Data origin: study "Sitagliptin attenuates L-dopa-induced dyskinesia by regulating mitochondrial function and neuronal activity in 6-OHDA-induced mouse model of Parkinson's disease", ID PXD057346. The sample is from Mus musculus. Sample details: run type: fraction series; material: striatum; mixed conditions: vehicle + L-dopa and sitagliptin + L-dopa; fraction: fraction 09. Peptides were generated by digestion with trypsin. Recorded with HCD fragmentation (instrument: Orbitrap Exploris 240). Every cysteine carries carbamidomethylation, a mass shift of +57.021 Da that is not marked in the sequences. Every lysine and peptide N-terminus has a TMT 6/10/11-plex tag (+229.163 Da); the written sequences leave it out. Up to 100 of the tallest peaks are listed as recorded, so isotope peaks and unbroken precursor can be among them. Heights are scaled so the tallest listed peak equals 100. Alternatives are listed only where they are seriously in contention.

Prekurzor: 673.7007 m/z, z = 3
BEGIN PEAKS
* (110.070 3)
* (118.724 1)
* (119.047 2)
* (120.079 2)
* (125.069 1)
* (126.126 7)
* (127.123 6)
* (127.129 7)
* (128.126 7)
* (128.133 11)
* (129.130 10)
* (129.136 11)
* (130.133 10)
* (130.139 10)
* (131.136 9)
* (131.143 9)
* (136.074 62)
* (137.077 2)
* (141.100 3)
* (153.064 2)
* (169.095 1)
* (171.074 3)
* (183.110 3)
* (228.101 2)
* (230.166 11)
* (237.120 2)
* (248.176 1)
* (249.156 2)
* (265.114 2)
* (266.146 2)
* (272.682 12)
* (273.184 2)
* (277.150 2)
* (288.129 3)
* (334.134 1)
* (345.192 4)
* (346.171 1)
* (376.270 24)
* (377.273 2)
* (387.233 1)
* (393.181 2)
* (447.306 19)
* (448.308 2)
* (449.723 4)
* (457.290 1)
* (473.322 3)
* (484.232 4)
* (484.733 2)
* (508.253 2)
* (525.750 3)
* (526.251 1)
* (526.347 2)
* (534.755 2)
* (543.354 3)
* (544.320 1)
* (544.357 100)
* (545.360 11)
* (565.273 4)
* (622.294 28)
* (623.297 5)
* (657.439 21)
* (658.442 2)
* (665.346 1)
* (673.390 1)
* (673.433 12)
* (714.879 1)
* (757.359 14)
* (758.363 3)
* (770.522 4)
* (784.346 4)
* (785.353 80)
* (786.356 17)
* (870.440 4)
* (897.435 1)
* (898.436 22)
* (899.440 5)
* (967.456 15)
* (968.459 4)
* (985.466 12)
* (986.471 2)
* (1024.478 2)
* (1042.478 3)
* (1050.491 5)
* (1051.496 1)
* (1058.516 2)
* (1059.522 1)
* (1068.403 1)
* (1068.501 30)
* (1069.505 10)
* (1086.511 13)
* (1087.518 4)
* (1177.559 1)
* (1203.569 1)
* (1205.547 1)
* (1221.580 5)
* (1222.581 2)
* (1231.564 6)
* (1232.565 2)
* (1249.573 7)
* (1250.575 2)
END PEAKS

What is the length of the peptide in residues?
The peptide is 14 residues long.

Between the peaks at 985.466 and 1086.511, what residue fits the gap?
That is a gap of 101.045, so it matches threonine (T) (residue mass 101.048).

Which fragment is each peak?
376.270 [y1 +K], 447.306 [y2 +A], 544.357 [y3 +P], 272.682 [y3²⁺], 657.439 [y4 +L], 770.522 [y5 +I], 345.192 [b1 +D], 508.253 [b2 +Y], 565.273 [b3 +G], 622.294 [b4 +G], 785.353 [b5 +Y], 898.436 [b6 +L], 985.466 [b7 +S], 1086.511 [b8 +T], 1249.573 [b9 +Y], 526.347 [y3-H2O], 967.456 [b7-H2O], 1068.501 [b8-H2O], 1231.564 [b9-H2O], 757.359 [a5], 870.440 [a6], 1058.516 [a8], 1221.580 [a9], 141.100 [int. PA-CO], 169.095 [int. PA], 237.120 [int. TY-CO], 249.156 [int. YL-CO], 265.114 [int. TY], 277.150 [int. YL], 136.074 [immonium Y], 230.166 [intact tag], 126.126 [tag reporter], 127.123 [tag reporter], 127.129 [tag reporter], 128.126 [tag reporter], 128.133 [tag reporter], 129.130 [tag reporter], 129.136 [tag reporter], 130.133 [tag reporter], 130.139 [tag reporter], 131.136 [tag reporter], 131.143 [tag reporter], 137.077 [immonium Y 13C], 273.184 [y3²⁺ 13C], 377.273 [y1 13C], 448.308 [y2 13C], 545.360 [y3 13C], 623.297 [b4 13C], 658.442 [y4 13C], 758.363 [a5 13C], 786.356 [b5 13C], 899.440 [b6 13C], 968.459 [b7-H2O 13C], 986.471 [b7 13C], 1059.522 [a8 13C], 1069.505 [b8-H2O 13C], 1087.518 [b8 13C], 1222.581 [a9 13C], 1232.565 [b9-H2O 13C], 1250.575 [b9 13C]

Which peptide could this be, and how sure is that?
{"DYGGYLSTYILPAK": "99%"}

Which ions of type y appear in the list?
y1, y2, y3, y4 and y5.

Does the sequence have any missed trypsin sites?
No.